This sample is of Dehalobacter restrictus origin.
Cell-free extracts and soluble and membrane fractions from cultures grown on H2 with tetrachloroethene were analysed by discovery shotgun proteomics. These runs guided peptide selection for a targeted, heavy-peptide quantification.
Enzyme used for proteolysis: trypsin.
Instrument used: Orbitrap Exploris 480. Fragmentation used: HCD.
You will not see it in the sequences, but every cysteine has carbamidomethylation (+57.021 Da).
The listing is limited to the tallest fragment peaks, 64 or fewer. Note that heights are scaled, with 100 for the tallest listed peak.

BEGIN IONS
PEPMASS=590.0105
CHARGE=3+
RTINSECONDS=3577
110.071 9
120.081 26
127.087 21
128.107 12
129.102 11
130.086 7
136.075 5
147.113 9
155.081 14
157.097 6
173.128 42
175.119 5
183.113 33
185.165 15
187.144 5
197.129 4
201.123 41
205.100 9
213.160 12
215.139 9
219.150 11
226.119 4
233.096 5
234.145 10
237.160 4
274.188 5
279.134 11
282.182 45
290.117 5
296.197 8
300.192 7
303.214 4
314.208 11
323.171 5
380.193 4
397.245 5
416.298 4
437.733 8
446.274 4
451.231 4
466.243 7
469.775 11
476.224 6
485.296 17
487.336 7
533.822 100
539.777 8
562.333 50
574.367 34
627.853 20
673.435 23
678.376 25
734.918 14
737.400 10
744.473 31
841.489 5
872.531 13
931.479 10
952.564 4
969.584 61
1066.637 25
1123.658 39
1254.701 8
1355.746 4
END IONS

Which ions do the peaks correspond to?
147.113: y1 +K, 303.214: y2 +R, 416.298: y3 +L, 487.336: y4 +A, 574.367: y5 +S, 673.435: y6 +V, 744.473: y7 +A, 872.531: y8 +Q, 969.584: y9 +P, 485.296: y9++, 1066.637: y10 +P, 533.822: y10++, 1123.658: y11 +G, 562.333: y11++, 1254.701: y12 +M, 627.853: y12++, 1355.746: y13 +T, 678.376: y13++, 734.918: y14++ +L, 201.123: b2 +VT, 300.192: b3 +V, 129.102: y1-H2O, 130.086: y1-NH3, 952.564: y9-NH3, 183.113: b2-H2O, 282.182: b3-H2O, 173.128: a2, 127.087: GP-CO internal, 155.081: GP internal, 185.165: VL-CO internal, 187.144: LT-CO internal, 197.129: LT-H2O internal, 205.100: TM-CO internal, 213.160: VL internal, 215.139: LT internal, 226.119: PQ internal, 233.096: TM internal, 290.117: TMG internal, 296.197: TVL-H2O internal, 314.208: TVL internal, 323.171: PPQ internal, 380.193: GPPQ internal

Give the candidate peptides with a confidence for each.
VTVLTMGPPQAVSALRK - near certain

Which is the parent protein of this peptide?
Electron transfer flavoprotein small subunit (GQ588_09505, A0A857DJG6), residues 56 to 72.

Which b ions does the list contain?
b2 and b3.